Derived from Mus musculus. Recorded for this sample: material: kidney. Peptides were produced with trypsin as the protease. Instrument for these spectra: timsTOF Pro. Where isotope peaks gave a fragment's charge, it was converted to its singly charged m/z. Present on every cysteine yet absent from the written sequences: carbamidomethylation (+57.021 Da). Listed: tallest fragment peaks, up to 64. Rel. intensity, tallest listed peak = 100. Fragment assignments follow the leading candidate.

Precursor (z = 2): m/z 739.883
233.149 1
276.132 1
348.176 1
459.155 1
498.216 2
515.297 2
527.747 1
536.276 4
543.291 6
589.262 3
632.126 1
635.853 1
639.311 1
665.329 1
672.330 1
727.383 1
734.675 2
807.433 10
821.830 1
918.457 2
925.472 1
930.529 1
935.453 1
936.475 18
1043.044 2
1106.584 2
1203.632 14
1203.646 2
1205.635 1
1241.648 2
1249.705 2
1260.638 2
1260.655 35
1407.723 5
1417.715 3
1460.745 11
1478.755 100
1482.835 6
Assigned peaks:
b3: 276.132
a6: 515.297
y4: 536.276
b6: 543.291
b7: 672.330
y6: 807.433
y7-H2O: 918.457
b9-H2O: 925.472
y7: 936.475
y9: 1106.584
y10: 1203.632
y11: 1260.655
y12: 1407.723
precursor: 1478.755
Peptide call: AFGPGIEGK[+86.0368]DVFR (90%)
Mods: hydroxyisobutyrylation on K9
Theoretical neutral mass: 1477.7565 Da
Cleavages seen: 7 of 12
Protein match: Filamin-B (Flnb, Q80X90)
Position in protein: 1233-1245
Species: Mus musculus
Neutral mass: 1477.751 Da
Order not fixed by the main ion series: G5-I6, G8-K9, D10-R13